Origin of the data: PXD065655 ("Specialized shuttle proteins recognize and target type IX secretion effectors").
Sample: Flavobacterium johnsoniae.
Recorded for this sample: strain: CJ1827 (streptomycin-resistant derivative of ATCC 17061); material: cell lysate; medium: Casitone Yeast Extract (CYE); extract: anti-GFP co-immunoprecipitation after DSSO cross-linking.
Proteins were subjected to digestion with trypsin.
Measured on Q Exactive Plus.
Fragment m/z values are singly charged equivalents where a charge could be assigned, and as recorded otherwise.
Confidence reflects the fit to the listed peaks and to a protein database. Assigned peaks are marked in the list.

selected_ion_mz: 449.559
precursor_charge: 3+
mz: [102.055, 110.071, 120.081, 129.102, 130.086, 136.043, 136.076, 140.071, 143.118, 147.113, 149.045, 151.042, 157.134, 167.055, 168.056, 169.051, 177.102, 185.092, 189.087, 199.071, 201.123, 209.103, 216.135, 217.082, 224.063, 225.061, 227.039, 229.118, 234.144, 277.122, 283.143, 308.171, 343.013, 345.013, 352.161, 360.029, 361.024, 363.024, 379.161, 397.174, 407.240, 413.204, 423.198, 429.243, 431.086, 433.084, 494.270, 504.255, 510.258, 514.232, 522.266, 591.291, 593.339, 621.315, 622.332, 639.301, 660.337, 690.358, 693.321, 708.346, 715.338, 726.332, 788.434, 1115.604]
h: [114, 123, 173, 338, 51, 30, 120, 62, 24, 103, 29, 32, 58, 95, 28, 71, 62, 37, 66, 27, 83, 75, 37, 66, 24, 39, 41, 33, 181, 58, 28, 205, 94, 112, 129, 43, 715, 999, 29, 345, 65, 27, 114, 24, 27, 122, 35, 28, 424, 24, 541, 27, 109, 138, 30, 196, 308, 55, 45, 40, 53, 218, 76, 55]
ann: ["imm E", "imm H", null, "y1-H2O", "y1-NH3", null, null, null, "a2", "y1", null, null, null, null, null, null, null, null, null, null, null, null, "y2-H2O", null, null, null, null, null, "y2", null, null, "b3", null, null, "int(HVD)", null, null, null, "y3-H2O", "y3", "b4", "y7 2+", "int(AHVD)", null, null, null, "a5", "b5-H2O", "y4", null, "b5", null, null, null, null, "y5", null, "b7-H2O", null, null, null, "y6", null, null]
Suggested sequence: VAHVDVSEIM[Dioxidation]SK, 0.90
Modified residues: dioxidation on M10 | Chemical formula: C56H95N15O21S | Explained intensity: 44%